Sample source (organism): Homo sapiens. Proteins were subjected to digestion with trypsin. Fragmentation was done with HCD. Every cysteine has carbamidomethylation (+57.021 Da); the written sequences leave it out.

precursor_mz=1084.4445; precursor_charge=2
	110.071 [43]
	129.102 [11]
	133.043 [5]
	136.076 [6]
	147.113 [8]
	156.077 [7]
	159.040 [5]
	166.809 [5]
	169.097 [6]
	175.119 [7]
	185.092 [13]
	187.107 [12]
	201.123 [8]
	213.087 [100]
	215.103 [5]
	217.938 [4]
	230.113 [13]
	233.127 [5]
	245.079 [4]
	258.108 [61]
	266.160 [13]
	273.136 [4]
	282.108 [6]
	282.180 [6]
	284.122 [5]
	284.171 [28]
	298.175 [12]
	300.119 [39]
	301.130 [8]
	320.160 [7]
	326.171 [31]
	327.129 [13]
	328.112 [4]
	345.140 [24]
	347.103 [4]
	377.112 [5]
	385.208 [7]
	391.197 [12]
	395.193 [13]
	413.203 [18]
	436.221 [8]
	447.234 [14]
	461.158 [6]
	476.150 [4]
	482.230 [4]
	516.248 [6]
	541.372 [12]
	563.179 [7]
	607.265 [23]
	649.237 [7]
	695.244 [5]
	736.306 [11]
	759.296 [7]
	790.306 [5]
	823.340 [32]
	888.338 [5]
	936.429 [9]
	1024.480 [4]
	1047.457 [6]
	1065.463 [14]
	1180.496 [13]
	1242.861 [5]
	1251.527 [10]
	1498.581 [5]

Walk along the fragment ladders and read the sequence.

Precursor m/z 1084.4445 at 2+ works out to 2166.874 Da neutral mass.

The y ions, taken from the C-terminus, build up from water plus a proton (19.018):
y1 147.113: +128.095 = K
y2 284.171: +137.058 = H
y3 447.234: +163.063 = Y
y4 607.265: +160.031 = C(+57.02)
y5 736.306: +129.041 = E
y6 823.340: +87.034 = S
y7 936.429: +113.089 = L/I
y8 1065.463: +129.034 = E
y9 1180.496: +115.033 = D
y10 1251.527: +71.031 = A
y12 1498.581: +247.054 = a mass that would fit C(+57.02) + S
Step from the last y ion to MH+: 669.30 = an open gap

From the N-terminus, the b series, with one proton (1.007) as its origin:
b1 159.040: +158.033 = D with the terminal +43.01
b2 258.108: +99.068 = V
b3 345.140: +87.032 = S

Between the cleavages of b 345.140 and y 1498.581, by the precursor mass: 325.17 = an open gap

These singly charged ions give only part of the sequence: [Carbamyl]-DVS[325.17][247.054]ADELSECYHK. I and L are not distinguished.

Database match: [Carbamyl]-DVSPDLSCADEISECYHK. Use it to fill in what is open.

325.17: PDL, 325.164 by calculation
247.054: SC[Carbamidomethyl], 247.063 by calculation
Total: 2166.883 Da calculated, 2166.874 Da from the precursor.

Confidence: firm, 99%
Fragment matches:
imm(H): 110.07
y1-18: 129.10
imm(C(cam)): 133.04
imm(Y): 136.08
y1: 147.11
b1: 159.04
VS-18 internal: 169.10
SP internal: 185.09
VS internal: 187.11
LS internal: 201.12
PD internal: 213.09
a2: 230.11
DE internal: 245.08
b2: 258.11
y2-18: 266.16
YH-28 internal: 273.14
SPD-18 internal: 282.11
y2: 284.17
SPD internal: 300.12
YH internal: 301.13
PDL internal: 326.17
b3-18: 327.13
b3: 345.14
CAD internal: 347.10
SEC internal: 377.11
SPDL internal: 413.20
y3: 447.23
CYH internal: 461.16
y4: 607.27
y5: 736.31
y6: 823.34
y7: 936.43
y8-18: 1047.46
y8: 1065.46
y9: 1180.50
y10: 1251.53
y12: 1498.58